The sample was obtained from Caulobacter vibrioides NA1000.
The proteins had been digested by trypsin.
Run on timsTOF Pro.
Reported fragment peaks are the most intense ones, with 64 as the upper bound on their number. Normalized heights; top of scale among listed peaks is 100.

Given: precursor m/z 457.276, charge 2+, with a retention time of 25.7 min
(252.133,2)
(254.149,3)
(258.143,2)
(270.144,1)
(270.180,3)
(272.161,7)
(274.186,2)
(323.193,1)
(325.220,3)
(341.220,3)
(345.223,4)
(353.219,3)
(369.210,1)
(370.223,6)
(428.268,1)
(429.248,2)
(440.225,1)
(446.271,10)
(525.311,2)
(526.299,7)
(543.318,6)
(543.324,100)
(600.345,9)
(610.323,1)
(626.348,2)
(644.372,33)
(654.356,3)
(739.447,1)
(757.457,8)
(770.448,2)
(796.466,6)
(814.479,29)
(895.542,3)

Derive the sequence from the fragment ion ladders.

The 2+ precursor at m/z 457.276 corresponds to a neutral mass of 912.537 Da.

y series from the C-terminal end, starting value H2O + H+ (19.018):
y2 274.186: +255.168 = possibly R + V (order not shown)
y3 345.223: +71.037 = A
y4 446.271: +101.048 = T
y5 543.324: +97.053 = P
y6 644.372: +101.048 = T
y7 757.457: +113.085 = L/I
y8 814.479: +57.022 = G
From the last y ion to the intact peptide (MH+): 99.07 = V

These singly charged ions give only part of the sequence: VGLTPTA(255.168 Da). L is written for L/I.

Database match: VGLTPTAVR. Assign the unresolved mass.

255.168 = VR (calculated 255.170)
Calculated mass 912.539 Da; observed 912.537 Da.

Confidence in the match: 0.99
Peak identities: internal PTA-H2O at 252.13, internal PTA at 270.14, b3 at 270.18, y5 2+ at 272.16, y2 at 274.19, y3 at 345.22, b4-H2O at 353.22, internal GLTP at 369.21, y7-H2O 2+ at 370.22, y4-H2O at 428.27, y4-NH3 at 429.25, y4 at 446.27, y5-H2O at 525.31, y5-NH3 at 526.30, y5 at 543.32, y6 at 644.37, y7 at 757.46, y8-H2O at 796.47, y8 at 814.48